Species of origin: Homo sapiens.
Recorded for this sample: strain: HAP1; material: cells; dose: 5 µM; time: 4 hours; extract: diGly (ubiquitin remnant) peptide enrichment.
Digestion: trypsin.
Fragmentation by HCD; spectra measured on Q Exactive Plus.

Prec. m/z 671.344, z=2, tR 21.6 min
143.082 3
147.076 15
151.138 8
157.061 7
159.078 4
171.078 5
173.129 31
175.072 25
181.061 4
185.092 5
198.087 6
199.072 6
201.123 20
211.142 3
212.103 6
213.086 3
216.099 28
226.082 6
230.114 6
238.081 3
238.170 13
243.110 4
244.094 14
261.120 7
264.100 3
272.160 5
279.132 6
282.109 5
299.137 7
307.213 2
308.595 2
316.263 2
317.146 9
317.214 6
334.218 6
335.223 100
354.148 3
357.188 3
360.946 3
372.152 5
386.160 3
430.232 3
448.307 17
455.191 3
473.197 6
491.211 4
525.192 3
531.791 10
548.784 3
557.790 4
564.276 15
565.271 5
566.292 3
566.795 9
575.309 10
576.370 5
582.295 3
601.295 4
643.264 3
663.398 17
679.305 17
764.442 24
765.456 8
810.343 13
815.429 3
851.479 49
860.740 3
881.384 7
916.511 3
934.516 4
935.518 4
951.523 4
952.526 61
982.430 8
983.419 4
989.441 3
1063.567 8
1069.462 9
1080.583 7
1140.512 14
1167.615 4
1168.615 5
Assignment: SSSQTSTSQLPSK[+4.0251]
Confidence: confident
Chemical formula: C53H88[2H]4N16O24; Calculated mass: 1340.6721 Da; Cleavages seen: 11 of 12; From protein: CDKN2A-interacting protein (CDKN2AIP, Q9NXV6); Measured neutral mass: 1340.673 Da
Identified fragments: 147.08 a2; 151.14 y1; 157.06 b2-18; 175.07 b2; 185.09 int PS; 198.09 int SQ-18; 211.14 int LP; 212.10 int QT-18; 216.10 int SQ; 230.11 int QT; 238.17 y2; 244.09 b3-18; 299.14 int SQT-18; 317.15 int SQT; 317.21 y3-18; 335.22 y3; 372.15 b4-18; 430.23 int TSQL; 448.31 y4; 473.20 b5-18; 491.21 b5; 531.79 y10-18^2; 575.31 y11-18^2; 576.37 y5; 663.40 y6; 764.44 y7; 851.48 y8; 934.52 y9-18; 935.52 y9-18 13C; 952.53 y9; 1063.57 y10-17; 1080.58 y10; 1167.62 y11; 1168.62 y11 13C